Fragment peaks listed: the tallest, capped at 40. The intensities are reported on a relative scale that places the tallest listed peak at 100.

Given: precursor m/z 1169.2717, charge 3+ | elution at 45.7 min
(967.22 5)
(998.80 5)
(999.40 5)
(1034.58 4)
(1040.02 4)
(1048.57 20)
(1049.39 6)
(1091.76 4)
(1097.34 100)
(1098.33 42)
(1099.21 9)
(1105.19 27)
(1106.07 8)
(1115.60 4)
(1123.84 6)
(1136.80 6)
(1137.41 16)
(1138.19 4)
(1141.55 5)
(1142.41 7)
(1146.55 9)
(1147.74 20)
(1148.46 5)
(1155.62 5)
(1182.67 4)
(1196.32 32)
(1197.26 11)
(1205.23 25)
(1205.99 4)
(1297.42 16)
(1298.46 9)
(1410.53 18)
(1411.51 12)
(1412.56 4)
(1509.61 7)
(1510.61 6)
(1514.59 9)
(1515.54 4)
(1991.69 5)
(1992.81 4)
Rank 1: M(ox)K(tmt)EIAEAYLGYPVTNAVITVPAYFNDSQR - 0.90
Mods: oxidation on M1 and a TMT 6/10/11-plex tag on K2 | Calculated mass: 3504.7802 Da | Precursor mass error: +3.7 ppm | Matched intensity: 72% | Protein: Heat shock 70 kDa protein 1A (HSPA1A, P0DMV8)
Peak identities: 1097.34 y9, 1196.32 y10, 1297.42 y11, 1410.53 y12, 1509.61 y13, 1514.59 b11, 999.40 b16(2+), 1048.57 b17(2+), 1105.19 b18(2+), 1155.62 b19(2+), 1205.23 b20(2+), 1146.55 b19-H2O(2+), 1098.33 y9 iso1, 1197.26 y10 iso1, 1298.46 y11 iso1, 1411.51 y12 iso1, 1510.61 y13 iso1, 1515.54 b11 iso1

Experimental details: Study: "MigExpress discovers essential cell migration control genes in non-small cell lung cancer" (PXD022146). The sample analysed here came from Homo sapiens. Conditions of this sample: material: cultured cells (cell lysate); medium: RPMI with 10% FBS. Digestion of the proteins employed trypsin. Acquisition details: instrument Orbitrap Fusion Lumos, fragmentation CID. Fragment masses are of low resolution, good to about 0.5 m/z.